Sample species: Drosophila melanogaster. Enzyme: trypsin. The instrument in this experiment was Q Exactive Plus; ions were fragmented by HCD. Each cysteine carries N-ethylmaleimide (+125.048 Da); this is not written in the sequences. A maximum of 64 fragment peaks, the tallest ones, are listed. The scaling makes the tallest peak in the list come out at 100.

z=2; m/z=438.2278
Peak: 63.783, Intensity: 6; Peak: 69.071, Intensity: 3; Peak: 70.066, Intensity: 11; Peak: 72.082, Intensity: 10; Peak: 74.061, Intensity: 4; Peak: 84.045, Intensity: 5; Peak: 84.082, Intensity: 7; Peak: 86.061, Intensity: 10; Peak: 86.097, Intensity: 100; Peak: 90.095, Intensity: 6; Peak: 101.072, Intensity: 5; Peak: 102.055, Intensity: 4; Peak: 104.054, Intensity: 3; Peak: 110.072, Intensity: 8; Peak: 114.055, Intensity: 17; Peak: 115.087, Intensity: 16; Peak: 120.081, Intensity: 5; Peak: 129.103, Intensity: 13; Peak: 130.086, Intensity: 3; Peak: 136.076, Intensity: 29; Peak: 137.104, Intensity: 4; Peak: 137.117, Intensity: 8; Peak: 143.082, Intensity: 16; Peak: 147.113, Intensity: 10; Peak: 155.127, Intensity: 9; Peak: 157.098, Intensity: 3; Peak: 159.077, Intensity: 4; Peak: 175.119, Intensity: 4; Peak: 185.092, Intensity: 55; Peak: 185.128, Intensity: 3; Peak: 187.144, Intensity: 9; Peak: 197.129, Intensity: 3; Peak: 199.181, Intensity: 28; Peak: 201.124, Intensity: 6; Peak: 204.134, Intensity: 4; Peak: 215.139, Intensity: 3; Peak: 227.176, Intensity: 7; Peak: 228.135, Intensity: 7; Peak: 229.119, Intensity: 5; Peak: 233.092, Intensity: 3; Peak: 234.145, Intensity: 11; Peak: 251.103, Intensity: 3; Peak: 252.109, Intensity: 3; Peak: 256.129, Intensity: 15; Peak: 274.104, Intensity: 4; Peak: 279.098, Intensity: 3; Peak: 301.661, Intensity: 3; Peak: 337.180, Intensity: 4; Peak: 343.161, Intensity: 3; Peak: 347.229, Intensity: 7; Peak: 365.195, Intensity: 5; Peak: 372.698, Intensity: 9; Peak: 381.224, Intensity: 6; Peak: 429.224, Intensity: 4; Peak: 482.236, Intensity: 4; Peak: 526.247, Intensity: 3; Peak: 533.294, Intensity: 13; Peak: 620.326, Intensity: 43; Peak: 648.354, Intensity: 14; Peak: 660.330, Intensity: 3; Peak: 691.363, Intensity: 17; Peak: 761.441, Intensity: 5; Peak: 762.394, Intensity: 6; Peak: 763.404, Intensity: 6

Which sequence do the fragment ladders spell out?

The precursor ion (m/z 438.2278, charge 2+) has a neutral mass of 874.441 Da.

We read the y series from the C-terminus, starting from water plus a proton (19.018):
y1 147.113: +128.095 = K
y2 234.145: +87.032 = S
y3 347.229: +113.084 = L/I
y? 533.294: +186.065 = perhaps W, or A + D, or E + G (order unknown)
y? 620.326: +87.032 = S
y? 691.363: +71.037 = A
y? 762.394: +71.031 = A
MH+ - last y ion: 113.05 = A with the terminal +42.01

For the b series, read from the N-terminus and start from a proton (1.007):
b1 114.055: +113.048 = A with the terminal +42.01
b2 185.092: +71.037 = A
b3 256.129: +71.037 = A
b4 343.161: +87.032 = S

Partial sequence: [+42.0106]-AAAS[186.065 Da]LSK. L is written for L/I.

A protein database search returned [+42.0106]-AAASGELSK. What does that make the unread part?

186.065: GE, 186.064 by calculation
Its calculated mass is 874.440 Da, and the precursor gives 874.441.

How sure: very high
Peaks accounted for:
  84.05 imm. E-H2O
  84.08 imm. K-NH3
  86.06 a1
  86.10 imm. L/I
  102.06 imm. E
  114.06 b1
  115.09 int(AA-CO)
  129.10 y1-H2O
  130.09 y1-NH3
  143.08 int(AA)
  147.11 y1
  157.10 a2
  159.08 int(AS)
  185.09 b2
  201.12 int(LS)
  228.14 a3
  234.15 y2
  256.13 b3
  274.10 int(SGE)
  301.66 y6-H2O 2+
  337.18 y7-H2O 2+
  343.16 b4
  347.23 y3
  372.70 y8-H2O 2+
  429.22 precursor-H2O 2+
  533.29 y5
  620.33 y6
  691.36 y7
  762.39 y8